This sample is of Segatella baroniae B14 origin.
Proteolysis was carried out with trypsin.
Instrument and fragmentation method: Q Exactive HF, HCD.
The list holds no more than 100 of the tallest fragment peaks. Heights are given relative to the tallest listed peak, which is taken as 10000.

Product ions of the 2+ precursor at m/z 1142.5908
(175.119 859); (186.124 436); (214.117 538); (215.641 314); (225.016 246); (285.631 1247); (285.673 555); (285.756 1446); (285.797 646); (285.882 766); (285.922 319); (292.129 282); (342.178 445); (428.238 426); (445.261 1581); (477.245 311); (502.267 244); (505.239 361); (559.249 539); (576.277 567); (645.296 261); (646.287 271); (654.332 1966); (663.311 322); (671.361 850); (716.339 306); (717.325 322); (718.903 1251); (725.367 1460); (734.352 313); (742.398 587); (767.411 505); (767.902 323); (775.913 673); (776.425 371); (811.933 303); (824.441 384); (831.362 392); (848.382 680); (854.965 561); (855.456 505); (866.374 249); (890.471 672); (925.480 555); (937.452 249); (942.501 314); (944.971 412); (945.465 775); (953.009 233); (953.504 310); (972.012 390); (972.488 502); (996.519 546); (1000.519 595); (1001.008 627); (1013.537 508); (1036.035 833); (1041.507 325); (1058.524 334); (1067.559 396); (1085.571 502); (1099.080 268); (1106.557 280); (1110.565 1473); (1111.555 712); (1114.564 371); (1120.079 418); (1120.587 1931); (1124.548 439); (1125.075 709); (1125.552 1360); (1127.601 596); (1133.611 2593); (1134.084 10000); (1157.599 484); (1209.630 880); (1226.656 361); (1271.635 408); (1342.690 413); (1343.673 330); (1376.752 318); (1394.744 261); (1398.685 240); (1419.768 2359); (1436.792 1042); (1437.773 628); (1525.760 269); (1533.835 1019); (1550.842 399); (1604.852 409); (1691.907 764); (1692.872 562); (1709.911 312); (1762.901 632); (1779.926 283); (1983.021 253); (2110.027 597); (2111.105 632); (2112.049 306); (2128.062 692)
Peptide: NVAGYASANPIVNATVAPENRR (confidence 0.99)
Modifications: none
Calculated mass: 2283.1720 Da
Precursor error: -2.2 ppm
Intensity explained: 66%
Bond coverage: 17 of 21
Organism: Segatella baroniae
Observed mass: 2283.167 Da
Residues the ladder does not order: P10-I11, T15-V16, P18-E19, N20-R21
Marked peaks:
| m/z | ion |
|---|---|
| 175.119 | y1 |
| 186.124 | a2 |
| 214.117 | b2 |
| 292.129 | int AGY |
| 342.178 | b4 |
| 428.238 | y3-NH3 |
| 445.261 | y3 |
| 477.245 | a5 |
| 505.239 | b5 |
| 559.249 | b6-NH3 |
| 576.277 | b6 |
| 645.296 | b7-H2O |
| 646.287 | b7-NH3 |
| 654.332 | y5-NH3 |
| 663.311 | b7 |
| 671.361 | y5 |
| 716.339 | b8-H2O |
| 717.325 | b8-NH3 |
| 718.903 | y13²⁺ |
| 725.367 | y6-NH3 |
| 734.352 | b8 |
| 742.398 | y6 |
| 767.411 | y14-NH3²⁺ |
| 775.913 | y14²⁺ |
| 824.441 | y7-NH3 |
| 831.362 | b9-NH3 |
| 848.382 | b9 |
| 854.965 | y16²⁺ |
| 890.471 | y17²⁺ |
| 925.480 | y8-NH3 |
| 942.501 | y8 |
| 972.012 | y18²⁺ |
| 996.519 | y9-NH3 |
| 1000.519 | y19²⁺ |
| 1013.537 | y9 |
| 1036.035 | y20²⁺ |
| 1041.507 | b11-NH3 |
| 1058.524 | b11 |
| 1085.571 | y21²⁺ |
| 1110.565 | y10-NH3 |
| 1127.601 | y10 |
| 1134.084 | p-NH3²⁺ |
| 1157.599 | b12 |
| 1209.630 | y11-NH3 |
| 1226.656 | y11 |
| 1271.635 | b13 |
| 1342.690 | b14 |
| 1419.768 | y13-NH3 |
| 1436.792 | y13 |
| 1525.760 | b16-NH3 |
| 1533.835 | y14-NH3 |
| 1550.842 | y14 |
| 1604.852 | y15-NH3 |
| 1691.907 | y16-NH3 |
| 1692.872 | b18-H2O |
| 1762.901 | y17-NH3 |
| 1779.926 | y17 |
| 1983.021 | y19-NH3 |
| 2110.027 | b21 |